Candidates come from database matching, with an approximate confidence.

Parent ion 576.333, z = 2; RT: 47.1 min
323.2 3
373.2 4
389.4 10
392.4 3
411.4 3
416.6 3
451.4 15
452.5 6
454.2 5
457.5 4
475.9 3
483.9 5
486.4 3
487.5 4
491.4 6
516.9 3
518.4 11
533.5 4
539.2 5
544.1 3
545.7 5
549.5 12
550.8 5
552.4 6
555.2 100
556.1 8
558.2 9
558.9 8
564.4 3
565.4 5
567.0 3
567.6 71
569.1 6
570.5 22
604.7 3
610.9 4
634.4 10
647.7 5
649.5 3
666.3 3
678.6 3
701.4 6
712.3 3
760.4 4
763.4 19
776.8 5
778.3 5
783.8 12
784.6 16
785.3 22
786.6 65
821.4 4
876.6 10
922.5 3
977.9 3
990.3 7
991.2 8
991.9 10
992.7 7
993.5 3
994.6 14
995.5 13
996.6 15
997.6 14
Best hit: (+304.21)-SLEELTR
Conf.: 98%
Modifications: a TMTpro tag on the N-terminus; Monoisotopic mass: 1150.6518 Da; Matched intensity: 20%; Bonds covered: 4 of 6; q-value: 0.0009; Neutral mass: 1150.651 Da
Peak identities: 389.4: y3+, 392.4: b1+, 518.4: y4+, 567.6: p-H2O++, 634.4: b3+, 763.4: b4+, 876.6: b5+

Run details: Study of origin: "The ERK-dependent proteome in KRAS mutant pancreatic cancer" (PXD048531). The specimen is from Homo sapiens. Sample conditions: material: cultured cells; health: pancreatic ductal adenocarcinoma (KRAS mutant); extract: total peptides (global proteome); multiplexed conditions: SCH772984 1 uM vs vehicle (DMSO), 1 h and 24 h; fraction: 15. Digestion: trypsin. MS2 spectra: CID, acquired on Orbitrap Fusion Lumos. MS2 resolution: low (0.5 m/z tolerance).